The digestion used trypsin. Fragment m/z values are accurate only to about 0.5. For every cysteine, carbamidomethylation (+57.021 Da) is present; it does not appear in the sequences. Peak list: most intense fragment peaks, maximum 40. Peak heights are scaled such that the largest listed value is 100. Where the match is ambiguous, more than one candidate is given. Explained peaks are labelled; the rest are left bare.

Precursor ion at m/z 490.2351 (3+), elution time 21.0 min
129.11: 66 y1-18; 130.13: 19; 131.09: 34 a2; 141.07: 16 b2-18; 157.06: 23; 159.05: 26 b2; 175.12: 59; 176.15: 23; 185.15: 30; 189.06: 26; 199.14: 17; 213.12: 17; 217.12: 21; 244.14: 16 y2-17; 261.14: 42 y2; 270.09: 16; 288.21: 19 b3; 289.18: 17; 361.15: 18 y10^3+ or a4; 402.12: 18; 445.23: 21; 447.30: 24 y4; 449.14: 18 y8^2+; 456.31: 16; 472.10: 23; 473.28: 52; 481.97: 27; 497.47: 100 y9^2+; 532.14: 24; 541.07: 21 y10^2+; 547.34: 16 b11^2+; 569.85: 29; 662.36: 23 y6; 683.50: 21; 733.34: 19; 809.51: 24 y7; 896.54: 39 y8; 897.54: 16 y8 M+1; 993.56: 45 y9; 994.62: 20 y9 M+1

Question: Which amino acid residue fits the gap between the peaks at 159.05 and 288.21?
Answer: Measured gap 129.16 versus residue mass 129.04: a match to glutamate (E).

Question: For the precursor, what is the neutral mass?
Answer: 1467.683 Da, obtained as 3 × (m/z − 1.00728).

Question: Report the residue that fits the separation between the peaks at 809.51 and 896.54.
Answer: The gap comes to 87.03. The residue that fits is serine (S), residue mass 87.03.

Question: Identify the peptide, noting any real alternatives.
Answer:
1. ASETSPSFSKADNK	confident

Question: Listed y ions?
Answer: y2, y4, y6, y7, y8, y9 and y10.

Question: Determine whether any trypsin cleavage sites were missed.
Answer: The chain stayed uncut after K10, which makes 1.

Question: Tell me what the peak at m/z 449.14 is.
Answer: The signal at m/z 449.14 is annotated y8^2+: the last 8 residues (SFSKADNK), charge 2+.

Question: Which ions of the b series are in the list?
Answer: b2, b3 and b11.